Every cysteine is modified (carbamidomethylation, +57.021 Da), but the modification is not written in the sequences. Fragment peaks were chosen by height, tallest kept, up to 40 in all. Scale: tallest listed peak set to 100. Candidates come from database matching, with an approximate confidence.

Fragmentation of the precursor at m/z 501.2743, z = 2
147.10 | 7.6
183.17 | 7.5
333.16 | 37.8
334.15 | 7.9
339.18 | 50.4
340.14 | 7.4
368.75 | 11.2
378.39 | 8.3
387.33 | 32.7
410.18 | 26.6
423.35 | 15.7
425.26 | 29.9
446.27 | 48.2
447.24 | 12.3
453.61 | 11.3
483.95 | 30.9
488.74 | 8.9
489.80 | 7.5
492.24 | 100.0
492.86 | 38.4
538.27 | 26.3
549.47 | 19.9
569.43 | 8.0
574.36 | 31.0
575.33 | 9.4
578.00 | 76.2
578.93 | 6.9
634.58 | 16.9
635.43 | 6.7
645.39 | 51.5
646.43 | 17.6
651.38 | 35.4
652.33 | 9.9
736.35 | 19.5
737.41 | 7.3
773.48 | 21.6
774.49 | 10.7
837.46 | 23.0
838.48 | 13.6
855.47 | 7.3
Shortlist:
1. EVQAQLWK (confidence 99%)
Modified residues: none
Elemental formula: C46H72N12O13
Calculated mass: 1000.5342 Da
Precursor mass error: -0.1 ppm
Intensity explained: 60%
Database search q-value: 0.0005
Protein: tRNA-dihydrouridine(47) synthase [NAD(P)(+)] (CHLRE_04g229948v5, A0A2K3DUZ8)
Protein's organism: Chlamydomonas reinhardtii
Measured neutral mass: 1000.534 Da
Residues the ladder does not order: E1-V2
Assignments: 147.10: y(1); 333.16: y(2); 446.27: y(3); 574.36: y(4); 645.39: y(5); 773.48: y(6); 387.33: y(6)^2; 339.18: b(3)-H2O; 410.18: b(4)-H2O; 538.27: b(5)-H2O; 651.38: b(6)-H2O; 837.46: b(7)-H2O; 492.24: p-H2O^2; 447.24: y(3)+i; 575.33: y(4)+i; 646.43: y(5)+i; 774.49: y(6)+i; 838.48: b(7)-H2O+i

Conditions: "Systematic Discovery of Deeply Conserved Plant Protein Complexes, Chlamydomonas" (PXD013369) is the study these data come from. The sample was sourced from Chlamydomonas reinhardtii. The sample: run type: fraction series; strain: UTEX 2337 (cell wall-less); material: whole cells; extract: nuclear extract (CelLytic PN kit); method: size exclusion fractionation (BioSep-SEC-s4000), Orbitrap Fusion; fraction: 27. Enzyme: trypsin. Fragments were measured at unit resolution, so match them within 0.5 m/z.